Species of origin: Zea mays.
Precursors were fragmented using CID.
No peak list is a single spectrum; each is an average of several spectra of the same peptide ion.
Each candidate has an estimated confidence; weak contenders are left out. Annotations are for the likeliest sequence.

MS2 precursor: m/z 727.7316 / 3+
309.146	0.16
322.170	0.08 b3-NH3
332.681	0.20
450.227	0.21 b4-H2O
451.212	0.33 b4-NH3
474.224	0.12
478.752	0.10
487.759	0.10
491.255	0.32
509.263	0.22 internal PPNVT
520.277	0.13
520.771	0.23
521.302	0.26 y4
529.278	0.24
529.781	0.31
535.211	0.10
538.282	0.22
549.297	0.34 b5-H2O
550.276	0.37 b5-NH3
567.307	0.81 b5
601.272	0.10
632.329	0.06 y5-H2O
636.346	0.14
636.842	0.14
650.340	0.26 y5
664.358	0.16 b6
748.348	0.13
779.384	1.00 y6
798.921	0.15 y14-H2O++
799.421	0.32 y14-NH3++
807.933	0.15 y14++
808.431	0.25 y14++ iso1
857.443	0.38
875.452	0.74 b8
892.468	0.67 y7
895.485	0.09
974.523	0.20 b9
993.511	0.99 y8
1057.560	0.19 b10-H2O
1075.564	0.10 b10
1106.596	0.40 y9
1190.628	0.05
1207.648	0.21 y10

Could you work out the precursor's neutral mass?
The m/z less the proton mass (1.00728), all multiplied by 3, is 2180.173 Da.

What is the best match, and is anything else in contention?
QPIEVPPNVTLTLEEQFVK
Match confidence: 99%

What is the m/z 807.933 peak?
For m/z 807.933, the assignment is y14++: the last 14 residues (PPNVTLTLEEQFVK), charge 2+.